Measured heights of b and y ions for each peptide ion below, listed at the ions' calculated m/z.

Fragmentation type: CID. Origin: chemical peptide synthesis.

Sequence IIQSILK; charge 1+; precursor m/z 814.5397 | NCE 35
260.197[7] (y2)
355.234[49] (b3)
373.281[22] (y3)
442.266[100] (b4)
460.313[62] (y4)
555.350[84] (b5)
588.372[56] (y5)
668.434[31] (b6)
701.456[18] (y6)

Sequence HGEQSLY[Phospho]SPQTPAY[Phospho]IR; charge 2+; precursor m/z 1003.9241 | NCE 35
288.203[2] (y2)
324.130[4] (b3)
452.189[12] (b4)
513.244[2] (y8^2)
531.233[8] (y3)
539.221[4] (b5)
556.760[3] (y9^2)
602.270[6] (y4)
604.243[1] (b10^2)
652.305[16] (b6)
699.323[100] (y5)
738.811[2] (b13^2)
800.370[46] (y6)
842.363[4] (y13^2)
860.326[9] (b14^2)
895.335[55] (b7)
906.884[9] (y14^2)
916.868[6] (b15^2)
928.429[9] (y7)
935.395[5] (y15^2)
982.367[86] (b8)
1025.482[63] (y8)
1079.419[3] (b9)
1112.514[46] (y9)
1207.478[28] (b10)
1308.526[23] (b11)
1355.543[28] (y10)
1405.578[1] (b12)
1468.627[9] (y11)
1476.615[6] (b13)
1555.659[11] (y12)
1719.645[6] (b14)
1832.729[12] (b15)
1869.782[2] (y15)

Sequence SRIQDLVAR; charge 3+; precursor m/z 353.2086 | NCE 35
173.116[5] (y3^2)
175.119[4] (y1)
229.658[10] (y4^2)
243.145[10] (b4^2)
244.140[5] (b2)
246.156[41] (y2)
287.171[4] (y5^2)
300.659[15] (b5^2)
345.224[100] (y3)
357.224[4] (b3)
406.735[44] (b7^2)
407.743[10] (y7^2)
442.253[20] (b8^2)
458.309[8] (y4)
485.283[6] (b4)
573.336[10] (y5)
600.310[18] (b5)
713.394[6] (b6)

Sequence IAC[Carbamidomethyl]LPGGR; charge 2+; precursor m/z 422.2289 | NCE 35
175.119[5] (y1)
185.128[28] (b2)
232.140[1] (y2)
289.162[2] (y3)
330.168[74] (y6^2)
345.159[43] (b3)
365.687[9] (y7^2)
386.215[100] (y4)
458.243[35] (b4)
499.299[37] (y5)
555.296[2] (b5)
659.329[99] (y6)
669.339[2] (b7)
730.366[10] (y7)